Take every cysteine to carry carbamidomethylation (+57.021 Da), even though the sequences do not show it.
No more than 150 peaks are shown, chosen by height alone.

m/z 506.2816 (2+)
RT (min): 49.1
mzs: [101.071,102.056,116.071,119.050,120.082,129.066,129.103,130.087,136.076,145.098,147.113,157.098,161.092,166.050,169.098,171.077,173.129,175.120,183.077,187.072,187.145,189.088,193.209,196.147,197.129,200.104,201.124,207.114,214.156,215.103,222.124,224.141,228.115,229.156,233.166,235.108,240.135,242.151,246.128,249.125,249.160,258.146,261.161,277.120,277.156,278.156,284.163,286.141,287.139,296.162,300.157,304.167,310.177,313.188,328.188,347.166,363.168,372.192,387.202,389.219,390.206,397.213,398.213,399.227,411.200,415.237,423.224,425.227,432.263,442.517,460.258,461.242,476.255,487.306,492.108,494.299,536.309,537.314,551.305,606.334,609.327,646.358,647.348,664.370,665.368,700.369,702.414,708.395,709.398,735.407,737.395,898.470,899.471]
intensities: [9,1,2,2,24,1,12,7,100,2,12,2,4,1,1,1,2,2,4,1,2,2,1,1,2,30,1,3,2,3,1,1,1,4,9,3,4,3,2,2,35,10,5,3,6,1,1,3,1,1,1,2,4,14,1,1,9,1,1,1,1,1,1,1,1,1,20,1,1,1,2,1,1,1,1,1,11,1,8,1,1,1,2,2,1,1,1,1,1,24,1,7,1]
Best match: LYAQLFEK
Estimated confidence: almost certain, 99%
Other possibilities: none found
Modified residues: none
Elemental formula: C49H74N10O13
Precursor mass error: +4.9 ppm
Intensity explained: 82%
Cleavages seen: 6 of 7
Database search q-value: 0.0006
Precursor neutral mass: 1010.549 Da
Peaks accounted for: y1 (147.11), y3 (423.22), y4 (536.31), y5 (664.37), y6 (735.41), y7 (898.47), b2 (277.16), b4 (476.26), y1-H2O (129.10), y1-NH3 (130.09), y2-H2O (258.15), y5-H2O (646.36), y5-NH3 (647.35), a2 (249.16), AQ internal (200.10), YA-CO internal (207.11), QL-CO internal (214.16), LF-CO internal (233.17), YA internal (235.11), QL internal (242.15), FE-CO internal (249.13), LF internal (261.16), FE internal (277.12), AQL internal (313.19), YAQ internal (363.17), LFE-H2O internal (372.19), QLF internal (389.22), LFE internal (390.21), AQLF internal (460.26), Q immonium (101.07), E immonium (102.06), F immonium (120.08), Y immonium (136.08), b2+i (278.16), y4+i (537.31), y5+i (665.37), y7+i (899.47)

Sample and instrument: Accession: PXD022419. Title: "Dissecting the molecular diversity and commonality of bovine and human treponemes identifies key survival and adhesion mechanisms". Experimental condition: organism: Treponema sp. T19; material: cell pellet. The proteins underwent trypsin digestion. Instrument = Q Exactive.